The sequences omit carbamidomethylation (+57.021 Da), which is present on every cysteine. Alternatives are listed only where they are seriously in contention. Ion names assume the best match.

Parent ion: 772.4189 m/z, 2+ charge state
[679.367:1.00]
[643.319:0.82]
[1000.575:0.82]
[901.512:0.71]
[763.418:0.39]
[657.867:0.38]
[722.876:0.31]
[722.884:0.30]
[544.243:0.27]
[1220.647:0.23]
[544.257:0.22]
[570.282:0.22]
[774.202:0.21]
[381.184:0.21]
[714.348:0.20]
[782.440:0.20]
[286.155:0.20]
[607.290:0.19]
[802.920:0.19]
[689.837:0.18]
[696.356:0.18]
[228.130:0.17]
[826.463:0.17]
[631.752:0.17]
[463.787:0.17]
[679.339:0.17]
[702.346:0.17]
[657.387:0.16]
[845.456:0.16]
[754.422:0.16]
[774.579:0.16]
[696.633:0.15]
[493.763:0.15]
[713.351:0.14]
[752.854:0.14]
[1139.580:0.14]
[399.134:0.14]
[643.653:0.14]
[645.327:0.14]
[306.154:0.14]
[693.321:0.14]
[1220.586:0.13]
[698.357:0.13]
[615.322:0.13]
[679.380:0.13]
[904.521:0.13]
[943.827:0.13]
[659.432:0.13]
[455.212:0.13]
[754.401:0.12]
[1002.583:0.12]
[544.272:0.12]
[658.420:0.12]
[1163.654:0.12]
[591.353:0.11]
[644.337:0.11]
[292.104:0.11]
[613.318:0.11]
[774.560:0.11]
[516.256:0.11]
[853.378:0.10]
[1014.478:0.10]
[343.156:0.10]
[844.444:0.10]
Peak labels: y6 658.420, y9 +GAD 901.512, y10 +V 1000.575, y11 +Y 1163.654, y12 +G 1220.647, y13++ +H 679.367, y14++ +S 722.884, b4 381.184, b5 +Y 544.257, b6 +V 643.319, y8-H2O 826.463, b3-H2O 306.154, b12-H2O++ 570.282, a5 516.256, a6 615.322, precursor-H2O++ 763.418
Call: VSHGYVGADIASLVR
Assignment confidence: 0.99
Modified residues: none
Theoretical neutral mass: 1542.8154 Da
Intensity explained: 43%
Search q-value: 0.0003
Protein match: VCP-like ATPase (NEF87_004010, A0ABY6HW16)
Protein's organism: Candidatus Lokiarchaeum

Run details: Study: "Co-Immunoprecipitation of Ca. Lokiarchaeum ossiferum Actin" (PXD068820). The sample comes from Candidatus Lokiarchaeum ossiferum. The study asks which proteins interact with the archaeal actin homologue (Lokiactin) in the Asgard archaeon Candidatus Lokiarchaeum ossiferum, as part of work on actin-dependent protrusion dynamics and crawling motility. Formaldehyde-crosslinked enrichment cultures were lysed, and Lokiactin complexes were immunoprecipitated with an anti-Lokiactin antibody, with IgG beads as the negative control, in replicate pull-downs. Sample details: material: formaldehyde-crosslinked cell lysate; treatment: anti-Lokiactin antibody pull-down; extract: immunoprecipitation, on-bead digest. Digestion of the proteins employed trypsin. Analysis was carried out on timsTOF HT.